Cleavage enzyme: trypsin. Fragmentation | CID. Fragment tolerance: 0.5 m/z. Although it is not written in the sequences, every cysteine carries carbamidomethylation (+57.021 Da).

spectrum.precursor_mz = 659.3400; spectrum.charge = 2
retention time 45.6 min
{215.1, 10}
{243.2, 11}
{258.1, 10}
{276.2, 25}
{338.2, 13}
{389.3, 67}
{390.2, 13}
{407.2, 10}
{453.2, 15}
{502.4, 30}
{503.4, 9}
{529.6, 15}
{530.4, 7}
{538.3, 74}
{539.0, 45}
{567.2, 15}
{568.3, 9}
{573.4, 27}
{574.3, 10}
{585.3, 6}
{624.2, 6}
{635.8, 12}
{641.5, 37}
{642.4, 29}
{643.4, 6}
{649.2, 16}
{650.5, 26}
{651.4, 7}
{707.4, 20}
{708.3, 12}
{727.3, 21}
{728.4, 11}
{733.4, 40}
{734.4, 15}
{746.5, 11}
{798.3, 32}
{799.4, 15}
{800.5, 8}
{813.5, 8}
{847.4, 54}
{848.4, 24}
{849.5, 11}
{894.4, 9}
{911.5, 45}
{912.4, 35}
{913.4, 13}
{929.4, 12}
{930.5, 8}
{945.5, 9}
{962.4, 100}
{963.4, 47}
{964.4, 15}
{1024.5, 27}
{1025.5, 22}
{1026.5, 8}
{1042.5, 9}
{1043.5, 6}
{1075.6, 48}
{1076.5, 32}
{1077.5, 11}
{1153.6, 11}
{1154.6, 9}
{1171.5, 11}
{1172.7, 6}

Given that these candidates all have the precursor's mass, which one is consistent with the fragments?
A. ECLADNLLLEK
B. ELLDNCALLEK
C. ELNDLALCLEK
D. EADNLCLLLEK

Answer B: ELLDNCALLEK. b and y ions with a match: 6 for A, 14 for B, 10 for C and 6 for D.

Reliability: 0.99
What each peak is: a2+ (215.1); b2+ (243.2); y2+ (276.2); b3-H2O+ (338.2); y3+ (389.3); y3+ M+1 (390.2); b4-H2O+ (453.2); y4+ (502.4); y4+ M+1 (503.4); y9++ (538.3); b5-H2O+ (567.2); y5+ (573.4); y5+ M+1 (574.3); b5+ (585.3); precursor-H2O++ (650.5); b6-H2O+ (727.3); b6-H2O+ M+1 (728.4); y6+ (733.4); y6+ M+1 (734.4); b7-H2O+ (798.3); y7+ (847.4); y7+ M+1 (848.4); b8-H2O+ (911.5); b8+ (929.4); b8+ M+1 (930.5); y8-NH3+ (945.5); y8+ (962.4); y8+ M+1 (963.4); b9-H2O+ (1024.5); b9+ (1042.5); b9+ M+1 (1043.5); y9+ (1075.6); y9+ M+1 (1076.5); b10-H2O+ (1153.6); b10+ (1171.5); b10+ M+1 (1172.7)